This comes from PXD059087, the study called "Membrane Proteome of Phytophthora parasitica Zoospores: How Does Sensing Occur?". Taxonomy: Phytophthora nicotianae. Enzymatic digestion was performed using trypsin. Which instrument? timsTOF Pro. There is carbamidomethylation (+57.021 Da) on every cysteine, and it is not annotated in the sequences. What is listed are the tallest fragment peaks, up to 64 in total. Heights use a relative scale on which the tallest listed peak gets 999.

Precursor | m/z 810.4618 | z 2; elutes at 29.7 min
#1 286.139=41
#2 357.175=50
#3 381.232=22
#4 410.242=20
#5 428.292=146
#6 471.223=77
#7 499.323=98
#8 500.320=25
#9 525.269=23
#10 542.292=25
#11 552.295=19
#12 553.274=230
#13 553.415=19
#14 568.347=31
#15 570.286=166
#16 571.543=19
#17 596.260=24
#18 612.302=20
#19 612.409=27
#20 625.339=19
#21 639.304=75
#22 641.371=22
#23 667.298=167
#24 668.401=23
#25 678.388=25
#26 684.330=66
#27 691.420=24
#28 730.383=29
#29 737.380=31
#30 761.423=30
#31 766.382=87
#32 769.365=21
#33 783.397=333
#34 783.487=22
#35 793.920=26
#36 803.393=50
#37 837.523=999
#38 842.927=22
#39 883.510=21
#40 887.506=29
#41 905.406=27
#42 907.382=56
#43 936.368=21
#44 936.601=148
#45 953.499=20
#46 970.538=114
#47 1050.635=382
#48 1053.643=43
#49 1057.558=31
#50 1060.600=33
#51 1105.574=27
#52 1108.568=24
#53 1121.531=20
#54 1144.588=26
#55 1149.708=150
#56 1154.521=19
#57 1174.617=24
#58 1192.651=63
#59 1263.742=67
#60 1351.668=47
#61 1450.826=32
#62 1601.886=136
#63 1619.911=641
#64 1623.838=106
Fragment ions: 428.292 = y4, 499.323 = y5, 612.409 = y6, 837.523 = y8, 936.601 = y9, 1050.635 = y10, 1149.708 = y11, 1263.742 = y12, 286.139 = b3, 357.175 = b4, 471.223 = b5, 570.286 = b6, 684.330 = b7, 783.397 = b8, 1192.651 = b12, 667.298 = b7-17, 766.382 = b8-17, 1174.617 = b12-18, 542.292 = a6, 1619.911 = p, 410.242 = int. VNVP
What it could be:
#1 VADANVNVPQIAPLAK, 99%
Mods: none
Formula: C72H122N20O22
Share of listed intensity explained: 69%
Bond coverage: 9 of 15
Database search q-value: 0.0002
Neutral mass: 1618.909 Da
Termini: one end was not made by the enzyme